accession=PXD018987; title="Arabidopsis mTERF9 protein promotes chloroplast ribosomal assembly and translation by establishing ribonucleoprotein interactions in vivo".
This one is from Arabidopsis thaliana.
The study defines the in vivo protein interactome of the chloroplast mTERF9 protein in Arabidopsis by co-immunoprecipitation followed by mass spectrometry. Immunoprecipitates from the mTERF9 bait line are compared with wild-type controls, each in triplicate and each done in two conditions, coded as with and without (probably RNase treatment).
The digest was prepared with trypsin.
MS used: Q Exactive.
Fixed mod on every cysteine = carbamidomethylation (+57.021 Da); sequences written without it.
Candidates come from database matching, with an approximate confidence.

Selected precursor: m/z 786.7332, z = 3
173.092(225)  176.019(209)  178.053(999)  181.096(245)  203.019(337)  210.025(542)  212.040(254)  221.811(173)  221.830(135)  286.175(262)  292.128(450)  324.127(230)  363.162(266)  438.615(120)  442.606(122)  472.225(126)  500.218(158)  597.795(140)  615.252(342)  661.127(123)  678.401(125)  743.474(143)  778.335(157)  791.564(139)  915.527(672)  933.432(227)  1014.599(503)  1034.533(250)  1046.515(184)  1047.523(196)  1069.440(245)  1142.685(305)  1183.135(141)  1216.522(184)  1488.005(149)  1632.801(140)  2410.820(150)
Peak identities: 743.474: y6; 915.527: y8 +GD; 1014.599: y9 +V; 1142.685: y10 +K; 292.128: b2 +YQ; 363.162: b3 +A; 500.218: b4 +H; 615.252: b5 +D; 1069.440: b9; 1216.522: b10 +F; 324.127: int(AHD)
Peptide candidates:
* YQAHDPDNQFKVGDVVRLEK	very likely
Modifications: none; Elemental formula: C104H160N30O33; Bond coverage: 9 of 19